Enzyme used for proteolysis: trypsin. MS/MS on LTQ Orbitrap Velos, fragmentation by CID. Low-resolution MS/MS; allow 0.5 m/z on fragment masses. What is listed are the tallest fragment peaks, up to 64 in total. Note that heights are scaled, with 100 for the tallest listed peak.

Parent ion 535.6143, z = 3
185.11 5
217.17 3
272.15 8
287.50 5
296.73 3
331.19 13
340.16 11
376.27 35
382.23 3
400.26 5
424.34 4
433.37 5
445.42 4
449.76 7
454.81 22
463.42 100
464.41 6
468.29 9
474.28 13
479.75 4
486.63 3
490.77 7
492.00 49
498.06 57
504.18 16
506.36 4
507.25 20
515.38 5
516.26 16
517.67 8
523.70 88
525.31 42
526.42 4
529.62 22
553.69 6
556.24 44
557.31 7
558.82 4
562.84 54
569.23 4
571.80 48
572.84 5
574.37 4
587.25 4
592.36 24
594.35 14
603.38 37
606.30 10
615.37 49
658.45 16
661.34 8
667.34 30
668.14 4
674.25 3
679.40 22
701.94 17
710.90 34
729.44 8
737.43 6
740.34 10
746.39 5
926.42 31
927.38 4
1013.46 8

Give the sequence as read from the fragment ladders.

Precursor m/z 535.6143 at 3+ works out to 1603.821 Da neutral mass.

y-ion series, C-terminus onward, starting at 19.018 (water plus a proton):
y1 376.27: +357.25 = K(+229.16)
y2 463.42: +87.15 = S
y3 592.36: +128.94 = E
y4 679.40: +87.04 = S
What is left from the last y ion to MH+: 925.43 = a gap, left open

Beginning at a proton (1.007), read the b ions from the N-terminus:
b2 185.11: +184.10 = perhaps A + L/I, or P + S (order unknown)
b3 272.15: +87.04 = S
b4 400.26: +128.11 = Q
b5 556.24: +155.98 = R
b7 740.34: +184.10 = perhaps A + L/I, or P + S (order unknown)
b8 926.42: +186.08 = W
b9 1013.46: +87.04 = S
Last b ion to whole peptide (MH+, less water): 573.36 = a gap, left open

Combined: [184.10]SQR[184.10]WSESK(tmt). These steps give only the mass of each gap.

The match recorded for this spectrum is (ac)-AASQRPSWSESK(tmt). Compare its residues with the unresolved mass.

184.10 = (ac)-AA (calculated 184.085)
184.10 = PS (calculated 184.085)
The whole peptide comes to 1603.816 Da, against 1603.821 measured.

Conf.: confident
Fragment annotation: y2 463.42; y11^3+ 498.06; b10-H2O^2+ 562.84; b11^2+ 615.37; b10^2+ 571.80; b5 556.24; y7^2+ 525.31; y8^2+ 603.38; y1 376.27; y10^2+ 710.90; b8 926.42; y9^2+ 667.34; y3 592.36; b8-H2O^2+ 454.81; precursor-H2O^3+ 529.62; y4 679.40; b9^2+ 507.25; y10-H2O^2+ 701.94; y7-H2O^2+ 516.26; y9-H2O^2+ 658.45; y8-H2O^2+ 594.35; y10^3+ 474.28; y4^2+ 340.16; b11-H2O^2+ 606.30; b7 740.34; b9 1013.46; b3 272.15; y4-H2O 661.34; b5 13C 557.31; y2 13C 464.41; y11-H2O^2+ 737.43; y11^2+ 746.39; y5^2+ 433.37; b2 185.11; b4 400.26; b8 13C 927.38; y3-H2O 574.37; y3^2+ 296.73; b4-H2O 382.23